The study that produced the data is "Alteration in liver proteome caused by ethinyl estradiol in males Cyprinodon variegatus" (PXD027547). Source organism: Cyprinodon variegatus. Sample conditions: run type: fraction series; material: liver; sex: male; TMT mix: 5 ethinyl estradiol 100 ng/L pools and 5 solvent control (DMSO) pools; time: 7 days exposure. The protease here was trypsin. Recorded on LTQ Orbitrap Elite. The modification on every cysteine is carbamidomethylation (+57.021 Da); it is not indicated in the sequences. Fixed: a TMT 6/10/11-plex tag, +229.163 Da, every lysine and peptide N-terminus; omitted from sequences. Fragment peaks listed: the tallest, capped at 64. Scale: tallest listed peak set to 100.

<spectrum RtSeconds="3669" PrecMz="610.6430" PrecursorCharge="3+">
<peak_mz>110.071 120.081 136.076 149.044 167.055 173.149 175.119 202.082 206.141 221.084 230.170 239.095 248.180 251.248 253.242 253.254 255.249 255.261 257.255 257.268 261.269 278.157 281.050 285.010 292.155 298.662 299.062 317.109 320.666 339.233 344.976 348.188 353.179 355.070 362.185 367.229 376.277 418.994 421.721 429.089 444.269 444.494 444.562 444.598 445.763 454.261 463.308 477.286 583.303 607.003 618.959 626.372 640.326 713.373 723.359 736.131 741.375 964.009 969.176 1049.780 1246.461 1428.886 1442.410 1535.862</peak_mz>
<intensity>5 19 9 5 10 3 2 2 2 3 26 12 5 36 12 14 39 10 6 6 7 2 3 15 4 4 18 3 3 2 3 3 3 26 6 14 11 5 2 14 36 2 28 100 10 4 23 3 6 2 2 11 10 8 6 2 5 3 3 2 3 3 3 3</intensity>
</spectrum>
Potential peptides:
- HSEGTFSNDYSK: 0.99
Modifications: only the fixed ones | Share of listed intensity explained: 27% | Precursor neutral mass: 1828.907 Da | Order taken from the database: F6-D9
Ion assignments: Imm-H at 110.07, Imm-F at 120.08, Imm-Y at 136.08, cleaved tag at 230.17, b3^2 at 292.16, int. SND at 317.11, b4^2 at 320.67, a1 at 339.23, b5-H2O^2 at 362.19, b1 at 367.23, y1 at 376.28, b2 at 454.26, y2 at 463.31, b3 at 583.30, y3 at 626.37, b4 at 640.33, a5 at 713.37, b5-H2O at 723.36, b5 at 741.38